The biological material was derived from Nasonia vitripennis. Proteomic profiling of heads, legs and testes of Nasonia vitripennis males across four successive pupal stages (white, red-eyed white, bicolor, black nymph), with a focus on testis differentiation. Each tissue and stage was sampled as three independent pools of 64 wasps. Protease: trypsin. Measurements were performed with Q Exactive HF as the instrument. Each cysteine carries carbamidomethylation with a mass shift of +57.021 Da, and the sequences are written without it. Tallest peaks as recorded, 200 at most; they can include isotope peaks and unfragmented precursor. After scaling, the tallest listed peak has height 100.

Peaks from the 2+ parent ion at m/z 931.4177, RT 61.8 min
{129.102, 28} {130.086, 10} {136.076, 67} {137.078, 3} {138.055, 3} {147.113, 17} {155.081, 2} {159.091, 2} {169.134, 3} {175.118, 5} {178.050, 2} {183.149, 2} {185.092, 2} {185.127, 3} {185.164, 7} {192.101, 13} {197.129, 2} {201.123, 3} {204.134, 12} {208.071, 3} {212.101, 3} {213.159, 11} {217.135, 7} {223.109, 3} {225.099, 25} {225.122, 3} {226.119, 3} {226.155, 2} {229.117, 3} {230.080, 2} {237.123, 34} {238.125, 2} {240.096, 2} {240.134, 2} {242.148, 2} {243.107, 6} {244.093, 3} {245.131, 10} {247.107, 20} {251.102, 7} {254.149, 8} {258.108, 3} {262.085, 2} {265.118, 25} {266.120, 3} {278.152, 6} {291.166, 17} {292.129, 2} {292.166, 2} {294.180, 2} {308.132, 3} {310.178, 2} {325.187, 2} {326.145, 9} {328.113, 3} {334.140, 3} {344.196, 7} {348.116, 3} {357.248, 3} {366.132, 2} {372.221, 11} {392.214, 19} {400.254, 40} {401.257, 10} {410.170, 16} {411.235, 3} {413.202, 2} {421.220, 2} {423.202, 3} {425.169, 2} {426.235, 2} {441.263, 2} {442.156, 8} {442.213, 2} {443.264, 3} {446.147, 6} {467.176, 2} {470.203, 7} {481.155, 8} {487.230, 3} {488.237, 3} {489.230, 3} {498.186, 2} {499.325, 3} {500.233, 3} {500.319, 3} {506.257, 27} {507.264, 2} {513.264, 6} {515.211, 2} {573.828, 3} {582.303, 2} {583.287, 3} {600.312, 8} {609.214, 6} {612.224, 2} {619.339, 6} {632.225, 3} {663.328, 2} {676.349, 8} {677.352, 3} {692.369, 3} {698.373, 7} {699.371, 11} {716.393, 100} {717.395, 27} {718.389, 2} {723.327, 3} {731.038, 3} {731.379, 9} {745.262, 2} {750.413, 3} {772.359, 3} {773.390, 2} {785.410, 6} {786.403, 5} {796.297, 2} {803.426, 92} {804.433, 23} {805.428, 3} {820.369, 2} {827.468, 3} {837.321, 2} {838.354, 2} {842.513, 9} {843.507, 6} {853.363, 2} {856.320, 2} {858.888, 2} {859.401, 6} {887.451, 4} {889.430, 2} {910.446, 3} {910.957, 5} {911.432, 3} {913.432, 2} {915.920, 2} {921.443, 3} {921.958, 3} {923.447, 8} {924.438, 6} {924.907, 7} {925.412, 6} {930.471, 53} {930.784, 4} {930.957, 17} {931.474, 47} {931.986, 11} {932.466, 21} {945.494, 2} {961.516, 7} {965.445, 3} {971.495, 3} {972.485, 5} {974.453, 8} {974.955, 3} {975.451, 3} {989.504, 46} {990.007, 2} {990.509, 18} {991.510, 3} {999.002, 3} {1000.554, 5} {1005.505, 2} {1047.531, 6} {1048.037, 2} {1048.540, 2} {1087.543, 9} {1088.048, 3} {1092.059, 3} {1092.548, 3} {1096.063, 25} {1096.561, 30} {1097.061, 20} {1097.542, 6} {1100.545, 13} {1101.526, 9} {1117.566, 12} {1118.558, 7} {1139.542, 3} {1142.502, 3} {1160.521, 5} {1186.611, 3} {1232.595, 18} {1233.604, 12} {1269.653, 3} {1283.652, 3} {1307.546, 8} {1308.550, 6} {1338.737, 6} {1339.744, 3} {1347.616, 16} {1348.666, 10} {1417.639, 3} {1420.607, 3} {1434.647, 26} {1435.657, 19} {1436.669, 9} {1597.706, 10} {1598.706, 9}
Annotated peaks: 147.11 -> y1 +K; 204.13 -> y2 +G; 291.17 -> y3 +S; 392.21 -> y4 +T; 506.26 -> y5 +N; 619.34 -> y6 +L; 716.39 -> y7 +P; 803.43 -> y8 +S; 989.50 -> y9 +W; 1117.57 -> y10 +Q; 1232.60 -> y11 +D; 1347.62 -> y12 +D; 1434.65 -> y13 +S; 1597.71 -> y14 +Y; 265.12 -> b2 +YT; 515.21 -> b4 +YS; 745.26 -> b6 +DD; 129.10 -> y1-18; 130.09 -> y1-17; 489.23 -> y5-17; 699.37 -> y7-17; 785.41 -> y8-18; 786.40 -> y8-17; 971.50 -> y9-18; 972.49 -> y9-17; 1100.55 -> y10-17; 247.11 -> b2-18; 410.17 -> b3-18; 612.22 -> b5-18; 237.12 -> a2; 185.09 -> int(SP); 223.11 -> int(YS-28); 244.09 -> int(DQ); 251.10 -> int(YS); 325.19 -> int(PLN); 348.12 -> int(YSD-18); 366.13 -> int(YSD); 426.24 -> int(PLNT); 467.18 -> int(TYSD); 481.16 -> int(YSDD); 513.26 -> int(PLNTS); 136.08 -> imm. Y; 159.09 -> imm. W; 137.08 -> imm. Y M+1; 238.13 -> a2 M+1; 266.12 -> b2 M+1; 507.26 -> y5 M+1; 717.40 -> y7 M+1; 804.43 -> y8 M+1; 990.51 -> y9 M+1; 991.51 -> y9 M+2; 1233.60 -> y11 M+1; 1435.66 -> y13 M+1; 1436.67 -> y13 M+2; 1598.71 -> y14 M+1
Ranked matches:
- YTYSDDQWSPLNTSGK 99%
Modified residues: none
Formula: C82H116N20O30
Calculated mass: 1860.8166 Da
Mass error: +2.3 ppm
Protein: Eukaryotic translation initiation factor 4 gamma 3-like (A0A7M6UG08)
Organism: Nasonia vitripennis
Observed mass: 1860.821 Da